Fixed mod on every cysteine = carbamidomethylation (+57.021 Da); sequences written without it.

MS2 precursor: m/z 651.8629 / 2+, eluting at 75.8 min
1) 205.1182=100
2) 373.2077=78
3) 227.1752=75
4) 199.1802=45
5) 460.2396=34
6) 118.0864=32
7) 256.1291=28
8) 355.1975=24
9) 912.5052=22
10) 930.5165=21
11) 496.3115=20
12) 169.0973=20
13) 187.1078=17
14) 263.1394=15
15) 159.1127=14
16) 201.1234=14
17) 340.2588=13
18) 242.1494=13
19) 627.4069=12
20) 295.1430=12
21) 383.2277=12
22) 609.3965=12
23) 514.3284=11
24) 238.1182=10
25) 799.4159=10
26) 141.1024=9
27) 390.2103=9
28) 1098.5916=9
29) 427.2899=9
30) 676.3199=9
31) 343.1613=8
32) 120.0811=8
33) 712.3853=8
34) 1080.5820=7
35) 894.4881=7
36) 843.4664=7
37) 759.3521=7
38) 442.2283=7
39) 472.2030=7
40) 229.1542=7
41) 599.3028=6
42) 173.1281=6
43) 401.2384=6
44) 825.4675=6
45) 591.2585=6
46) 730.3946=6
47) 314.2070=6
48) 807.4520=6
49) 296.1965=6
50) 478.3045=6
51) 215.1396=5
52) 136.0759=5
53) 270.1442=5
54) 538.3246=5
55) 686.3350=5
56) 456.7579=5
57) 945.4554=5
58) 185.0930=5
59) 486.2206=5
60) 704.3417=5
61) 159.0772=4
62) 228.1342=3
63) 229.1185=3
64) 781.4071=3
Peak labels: y1+ at 118.0864 | y2+ at 205.1182 | y4+ at 373.2077 | y5+ at 460.2396 | y7+ at 676.3199 | b2+ at 227.1752 | b3+ at 340.2588 | b4+ at 427.2899 | b5+ at 514.3284 | b6+ at 627.4069 | b9+ at 930.5165 | b11+ at 1098.5916 | y2-H2O+ at 187.1078 | y4-H2O+ at 355.1975 | y5-H2O+ at 442.2283 | y10-H2O+ at 945.4554 | b5-H2O+ at 496.3115 | b6-H2O+ at 609.3965 | b8-H2O+ at 825.4675 | b9-H2O+ at 912.5052 | b11-H2O+ at 1080.5820 | a2+ at 199.1802 | internal PA-CO at 141.1024 | internal AS at 159.0772 | internal PA at 169.0973 | internal IS-CO at 173.1281 | internal SP at 185.0930 | internal IS at 201.1234 | internal SPA-H2O at 238.1182 | internal SPA at 256.1291 | internal LIS-H2O at 296.1965 | internal LIS at 314.2070 | internal SPAS at 343.1613 | internal LISS at 401.2384
Best hit: LLISSLSESPASV - 0.99
Modifications: none | Monoisotopic mass: 1301.7078 Da | Backbone bonds with an ion: 9 of 12 | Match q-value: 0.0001 | Source protein: IgGFc-binding protein (FCGBP, Q9Y6R7) | Organism: Homo sapiens | Termini: one end was not made by the enzyme | Stretches of unproven order: S7-E8, P10-A11

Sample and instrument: Biological source: Homo sapiens. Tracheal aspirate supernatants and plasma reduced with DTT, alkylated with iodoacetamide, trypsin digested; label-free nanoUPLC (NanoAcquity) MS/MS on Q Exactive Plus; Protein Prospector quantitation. Conditions of this sample: material: tracheal aspirate; clinical group: intubated premature infant with lung injury. The enzyme used for digestion was trypsin. Ion dissociation was performed by HCD.